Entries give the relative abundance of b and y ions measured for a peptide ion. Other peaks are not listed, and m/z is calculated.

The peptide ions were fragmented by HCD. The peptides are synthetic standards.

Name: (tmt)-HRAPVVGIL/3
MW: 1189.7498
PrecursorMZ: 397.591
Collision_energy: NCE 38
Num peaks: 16
132.102 769 y(1)
245.186 30 y(2)
262.169 140 b(2)^2+
297.687 170 b(3)^2+
346.214 230 b(4)^2+
367.229 70 b(1)
395.748 709 b(5)^2+
445.282 509 b(6)^2+
473.793 999 b(7)^2+
523.330 60 b(2)
530.335 20 b(8)^2+
594.367 40 b(3)
691.420 20 b(4)
790.489 170 b(5)
889.557 40 b(6)
946.578 290 b(7)

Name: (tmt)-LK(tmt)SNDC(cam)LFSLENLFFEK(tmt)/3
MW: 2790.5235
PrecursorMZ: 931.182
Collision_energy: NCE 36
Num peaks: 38
343.254 70 b(1)
350.760 40 b(2)^2+
376.276 490 y(1)
394.276 30 b(3)^2+
451.297 60 b(4)^2+
505.318 410 y(2)
508.811 829 b(5)^2+
588.826 909 b(6)^2+
645.368 879 b(7)^2+
652.387 819 y(3)
700.512 50 b(2)
718.902 849 b(8)^2+
762.418 979 b(9)^2+
799.455 999 y(4)
818.960 240 b(10)^2+
883.482 699 b(11)^2+
901.587 40 b(4)
912.539 300 y(5)
940.503 759 b(12)^2+
997.045 240 b(13)^2+
1016.614 170 b(5)
1026.582 380 y(6)
1070.579 40 b(14)^2+
1144.114 10 b(15)^2+
1155.625 350 y(7)
1176.645 110 b(6)
1208.635 20 b(16)^2+
1225.146 20 y(16)^2+
1268.709 130 y(8)
1289.729 120 b(7)
1355.741 200 y(9)
1436.797 110 b(8)
1502.809 90 y(10)
1523.829 60 b(9)
1615.893 10 y(11)
1636.913 20 b(10)
1765.956 20 b(11)
1775.924 30 y(12)

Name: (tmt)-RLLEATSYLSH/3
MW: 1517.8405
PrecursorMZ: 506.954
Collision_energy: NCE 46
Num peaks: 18
156.077 999 y(1)
193.639 40 b(1)^2+
243.109 180 y(2)
250.181 20 b(2)^2+
306.723 20 b(3)^2+
356.193 20 y(3)
371.245 160 b(4)^2+
386.271 50 b(1)
406.763 80 b(5)^2+
457.287 110 b(6)^2+
499.355 30 b(2)
500.803 100 b(7)^2+
612.439 30 b(3)
741.482 140 b(4)
812.519 60 b(5)
913.567 50 b(6)
1000.599 90 b(7)
1163.662 10 b(8)

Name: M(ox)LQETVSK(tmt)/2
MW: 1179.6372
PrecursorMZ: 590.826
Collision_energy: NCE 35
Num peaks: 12
261.127 240 b(2)
376.276 260 y(1)
389.185 390 b(3)
460.766 20 y(6)^2+
463.308 999 y(2)
518.228 80 b(4)
562.376 460 y(3)
619.276 20 b(5)
663.424 559 y(4)
792.466 549 y(5)
920.525 240 y(6)
1033.609 20 y(7)

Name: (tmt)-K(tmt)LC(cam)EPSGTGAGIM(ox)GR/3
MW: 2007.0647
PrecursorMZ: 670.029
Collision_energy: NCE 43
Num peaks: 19
175.119 669 y(1)
232.140 480 y(2)
294.218 659 b(1)^2+
350.760 450 b(2)^2+
379.176 40 y(3)
430.775 999 b(3)^2+
495.296 939 b(4)^2+
543.823 340 b(5)^2+
549.281 40 y(5)
587.339 360 b(6)^2+
587.428 400 b(1)
615.849 210 b(7)^2+
666.373 200 b(8)^2+
694.884 410 b(9)^2+
700.512 130 b(2)
730.403 200 b(10)^2+
758.913 260 b(11)^2+
860.543 50 b(3)
989.585 170 b(4)

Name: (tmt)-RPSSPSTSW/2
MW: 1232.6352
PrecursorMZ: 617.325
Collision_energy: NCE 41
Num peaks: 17
205.097 999 y(1)
292.129 619 y(2)
329.198 170 b(4)^2+
377.724 80 b(5)^2+
386.271 519 b(1)
393.177 30 y(3)
421.240 370 b(6)^2+
471.764 310 b(7)^2+
515.280 150 b(8)^2+
570.356 60 b(3)
577.262 130 y(5)
657.388 160 b(4)
754.441 40 b(5)
841.473 260 b(6)
848.378 40 y(8)
942.521 130 b(7)
1029.553 100 b(8)

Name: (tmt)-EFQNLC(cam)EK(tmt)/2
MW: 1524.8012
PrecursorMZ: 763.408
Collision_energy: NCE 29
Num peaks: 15
359.213 999 b(1)
376.276 769 y(1)
505.318 310 y(2)
506.281 589 b(2)
584.305 50 y(7)^2+
634.340 579 b(3)
665.349 819 y(3)
748.383 549 b(4)
778.433 370 y(4)
861.467 559 b(5)
892.476 699 y(5)
1020.535 470 y(6)
1021.497 220 b(6)
1150.540 559 b(7)
1167.603 959 y(7)

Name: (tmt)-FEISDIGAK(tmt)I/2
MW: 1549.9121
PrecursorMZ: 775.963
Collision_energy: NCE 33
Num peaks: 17
377.239 450 b(1)
489.360 250 y(2)
506.281 739 b(2)
560.397 120 y(3)
617.418 549 y(4)
619.365 380 b(3)
706.397 140 b(4)
710.416 839 b(9)^2+
730.502 859 y(5)
821.424 999 b(5)
845.529 170 y(6)
932.561 410 y(7)
934.508 190 b(6)
991.530 100 b(7)
1045.646 230 y(8)
1062.567 100 b(8)
1174.688 180 y(9)

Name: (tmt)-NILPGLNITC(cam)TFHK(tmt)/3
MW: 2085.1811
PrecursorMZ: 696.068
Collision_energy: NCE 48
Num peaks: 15
257.171 160 y(2)^2+
330.705 10 y(3)^2+
344.213 709 b(1)
376.276 659 y(1)
457.297 999 b(2)
513.335 370 y(2)
570.381 949 b(3)
660.403 90 y(3)
667.434 30 b(4)
724.456 360 b(5)
761.451 50 y(4)
837.540 90 b(6)
921.481 20 y(5)
951.582 90 b(7)
1022.529 20 y(6)

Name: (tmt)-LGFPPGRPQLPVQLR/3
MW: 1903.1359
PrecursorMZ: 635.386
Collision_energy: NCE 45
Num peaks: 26
175.119 789 y(1)
288.203 90 y(2)
343.254 330 b(1)
400.276 699 b(2)
416.262 70 y(3)
475.793 20 y(8)^2+
477.790 40 b(7)^2+
515.330 50 y(4)
526.316 10 b(8)^2+
547.344 999 b(3)
590.345 240 b(9)^2+
612.383 440 y(5)
630.880 40 y(11)^2+
644.397 70 b(4)
646.887 150 b(10)^2+
679.407 140 y(12)^2+
695.414 60 b(11)^2+
725.467 170 y(6)
744.948 40 b(12)^2+
752.941 10 y(13)^2+
781.452 60 y(14)^2+
798.471 70 b(6)
808.977 20 b(13)^2+
853.525 70 y(7)
950.578 629 y(8)
1260.754 20 y(11)

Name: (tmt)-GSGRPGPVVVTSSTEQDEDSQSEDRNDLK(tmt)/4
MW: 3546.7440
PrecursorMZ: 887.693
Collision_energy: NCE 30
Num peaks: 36
294.177 90 b(4)^2+
376.276 150 y(1)
437.769 649 y(5)^2+
469.274 30 b(8)^2+
489.360 549 y(2)
495.283 200 y(6)^2+
518.809 90 b(9)^2+
568.343 130 b(10)^2+
603.320 40 y(8)^2+
618.867 150 b(11)^2+
662.383 60 b(12)^2+
667.349 50 y(9)^2+
705.899 80 b(13)^2+
710.865 999 y(10)^2+
718.430 70 y(4)
756.423 140 b(14)^2+
768.379 170 y(11)^2+
820.944 300 b(15)^2+
832.900 430 y(12)^2+
884.973 90 b(16)^2+
890.413 80 y(13)^2+
942.487 480 b(17)^2+
954.443 140 y(14)^2+
955.458 50 y(24)^3+
1007.008 100 b(18)^2+
1018.964 100 y(15)^2+
1020.471 480 b(27)^3+
1058.850 60 y(27)^3+
1064.521 899 b(19)^2+
1069.488 80 y(16)^2+
1113.004 90 y(17)^2+
1156.520 160 y(18)^2+
1207.044 260 y(19)^2+
1256.578 110 y(20)^2+
1280.104 60 b(23)^2+
1337.618 270 b(24)^2+

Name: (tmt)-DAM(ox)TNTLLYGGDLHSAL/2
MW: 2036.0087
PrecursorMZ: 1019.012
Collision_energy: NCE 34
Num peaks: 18
345.197 999 b(1)
416.234 460 b(2)
427.230 909 y(4)
540.314 210 y(5)
563.270 220 b(3)
664.317 180 b(4)
769.384 260 y(8)
778.360 240 b(5)
874.430 350 b(14)^2+
879.408 549 b(6)
917.946 340 b(15)^2+
932.447 260 y(9)
953.464 150 b(16)^2+
992.492 979 b(7)
1105.576 689 b(8)
1268.639 290 b(9)
1497.709 400 b(12)
1610.793 250 b(13)

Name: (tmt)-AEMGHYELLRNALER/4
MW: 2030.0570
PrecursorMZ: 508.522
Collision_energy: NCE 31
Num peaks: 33
175.119 120 y(1)
301.207 30 b(1)
304.162 20 y(2)
378.189 330 b(5)^2+
417.246 30 y(3)
430.250 220 b(2)
436.259 30 y(7)^2+
459.721 60 b(6)^2+
471.925 270 y(11)^3+
477.254 40 b(10)^3+
488.283 30 y(4)
490.932 60 y(12)^3+
492.801 180 y(8)^2+
515.268 30 b(11)^3+
524.242 100 b(7)^2+
534.612 60 y(13)^3+
538.947 50 b(12)^3+
557.322 480 y(9)^2+
561.290 100 b(3)
576.642 20 b(13)^3+
580.784 60 b(8)^2+
602.326 60 y(5)
618.312 529 b(4)
619.656 50 b(14)^3+
637.326 10 b(9)^2+
638.854 999 y(10)^2+
707.383 70 y(11)^2+
735.894 80 y(12)^2+
755.371 40 b(5)
801.414 20 y(13)^2+
807.917 20 b(12)^2+
864.459 10 b(13)^2+
865.936 10 y(14)^2+